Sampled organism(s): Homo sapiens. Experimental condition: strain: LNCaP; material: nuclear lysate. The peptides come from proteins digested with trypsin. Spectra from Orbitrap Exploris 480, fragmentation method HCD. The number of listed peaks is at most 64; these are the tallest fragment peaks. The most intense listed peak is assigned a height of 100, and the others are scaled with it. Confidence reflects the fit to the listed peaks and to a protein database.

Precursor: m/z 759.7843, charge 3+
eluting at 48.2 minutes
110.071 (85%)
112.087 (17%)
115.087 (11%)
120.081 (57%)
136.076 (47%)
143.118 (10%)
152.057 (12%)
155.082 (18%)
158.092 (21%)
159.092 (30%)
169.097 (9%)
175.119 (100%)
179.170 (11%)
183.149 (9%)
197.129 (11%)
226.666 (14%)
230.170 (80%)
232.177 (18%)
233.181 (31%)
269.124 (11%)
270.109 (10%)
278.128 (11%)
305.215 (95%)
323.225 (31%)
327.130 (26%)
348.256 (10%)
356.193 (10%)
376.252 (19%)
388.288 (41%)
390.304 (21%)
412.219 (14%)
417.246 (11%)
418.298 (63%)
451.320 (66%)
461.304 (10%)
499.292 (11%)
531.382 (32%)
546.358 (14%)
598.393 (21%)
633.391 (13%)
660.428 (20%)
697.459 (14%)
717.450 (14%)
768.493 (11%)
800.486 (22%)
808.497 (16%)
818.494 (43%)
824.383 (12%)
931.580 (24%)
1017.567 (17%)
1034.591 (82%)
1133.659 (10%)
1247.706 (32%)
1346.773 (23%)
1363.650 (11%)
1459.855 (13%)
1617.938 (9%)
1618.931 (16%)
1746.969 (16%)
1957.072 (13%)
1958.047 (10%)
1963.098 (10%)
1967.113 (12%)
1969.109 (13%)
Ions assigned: 112.09 = immonium R-NH3; 158.09 = y1-NH3+; 175.12 = y1+; 305.22 = tag ion; 390.30 = a1+; 418.30 = b1+; 531.38 = b2+; 660.43 = b3+; 717.45 = b4+; 800.49 = b5-H2O+; 808.50 = y4+; 818.49 = b5+; 931.58 = b6+; 1017.57 = y6-NH3+; 1034.59 = y6+; 1133.66 = y7+; 1247.71 = y8+; 1346.77 = y9+; 1459.86 = y10+; 1617.94 = y12+; 1618.93 = y12+ iso1; 1746.97 = y13+
Peptide: (tmtpro)-LLEGTIVNVPEK(tmtpro)NSR, 0.99
Modifications: a TMTpro tag on the N-terminus and a TMTpro tag on K12
Bonds covered: 11 of 14
Taxon: Homo sapiens
Measured neutral mass: 2276.331 Da